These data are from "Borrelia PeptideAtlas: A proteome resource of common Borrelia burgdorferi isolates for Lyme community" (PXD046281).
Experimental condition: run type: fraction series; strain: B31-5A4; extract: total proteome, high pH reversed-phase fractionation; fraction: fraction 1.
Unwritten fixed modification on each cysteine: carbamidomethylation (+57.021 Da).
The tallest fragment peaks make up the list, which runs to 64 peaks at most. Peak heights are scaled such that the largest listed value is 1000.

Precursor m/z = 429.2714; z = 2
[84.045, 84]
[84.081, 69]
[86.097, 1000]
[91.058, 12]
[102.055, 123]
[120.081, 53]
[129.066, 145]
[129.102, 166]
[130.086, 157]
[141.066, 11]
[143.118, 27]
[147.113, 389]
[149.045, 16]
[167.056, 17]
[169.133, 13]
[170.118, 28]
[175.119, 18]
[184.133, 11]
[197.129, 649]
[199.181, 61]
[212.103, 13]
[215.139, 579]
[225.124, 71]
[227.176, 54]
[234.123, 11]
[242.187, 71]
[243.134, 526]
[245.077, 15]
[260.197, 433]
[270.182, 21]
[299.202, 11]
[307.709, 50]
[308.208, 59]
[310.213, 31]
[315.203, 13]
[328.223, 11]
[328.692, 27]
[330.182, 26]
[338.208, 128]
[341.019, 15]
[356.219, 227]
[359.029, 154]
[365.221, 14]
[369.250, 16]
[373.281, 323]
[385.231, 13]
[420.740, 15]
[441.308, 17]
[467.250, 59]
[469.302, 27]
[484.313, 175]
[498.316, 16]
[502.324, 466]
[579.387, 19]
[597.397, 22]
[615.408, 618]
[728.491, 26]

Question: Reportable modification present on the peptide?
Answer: Yes: acetylation on the N-terminus.

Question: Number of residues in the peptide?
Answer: The peptide is 7 residues long.

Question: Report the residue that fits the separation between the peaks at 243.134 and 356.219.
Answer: Delta = 113.085; match: leucine or isoleucine (L/I) (residue mass 113.084).

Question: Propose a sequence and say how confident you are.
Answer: [+42.0106]-SIIELIK
How sure: 99%

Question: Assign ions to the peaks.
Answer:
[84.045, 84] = Imm-E-H2O
[84.081, 69] = Imm-K-NH3
[86.097, 1000] = Imm-L/I
[91.058, 12] = n/a
[102.055, 123] = a1
[120.081, 53] = n/a
[129.066, 145] = n/a
[129.102, 166] = y1-H2O
[130.086, 157] = y1-NH3
[141.066, 11] = n/a
[143.118, 27] = n/a
[147.113, 389] = y1
[149.045, 16] = n/a
[167.056, 17] = n/a
[169.133, 13] = n/a
[170.118, 28] = n/a
[175.119, 18] = n/a
[184.133, 11] = n/a
[197.129, 649] = n/a
[199.181, 61] = internal II-CO
[212.103, 13] = n/a
[215.139, 579] = a2
[225.124, 71] = b2-H2O
[227.176, 54] = internal II
[234.123, 11] = n/a
[242.187, 71] = y2-H2O
[243.134, 526] = b2
[245.077, 15] = n/a
[260.197, 433] = y2
[270.182, 21] = n/a
[299.202, 11] = y5-H2O^2+
[307.709, 50] = n/a
[308.208, 59] = y5^2+
[310.213, 31] = n/a
[315.203, 13] = n/a
[328.223, 11] = a3
[328.692, 27] = n/a
[330.182, 26] = n/a
[338.208, 128] = b3-H2O
[341.019, 15] = n/a
[356.219, 227] = b3
[359.029, 154] = n/a
[365.221, 14] = n/a
[369.250, 16] = n/a
[373.281, 323] = y3
[385.231, 13] = n/a
[420.740, 15] = n/a
[441.308, 17] = n/a
[467.250, 59] = b4-H2O
[469.302, 27] = internal IIEL
[484.313, 175] = y4-H2O
[498.316, 16] = n/a
[502.324, 466] = y4
[579.387, 19] = n/a
[597.397, 22] = y5-H2O
[615.408, 618] = y5
[728.491, 26] = y6

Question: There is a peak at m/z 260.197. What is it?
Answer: The peak at m/z 260.197 is y2: the last 2 residues (IK), charge 1+.

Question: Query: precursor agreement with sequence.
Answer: Error +1.5 ppm vs. calculated m/z 429.2708.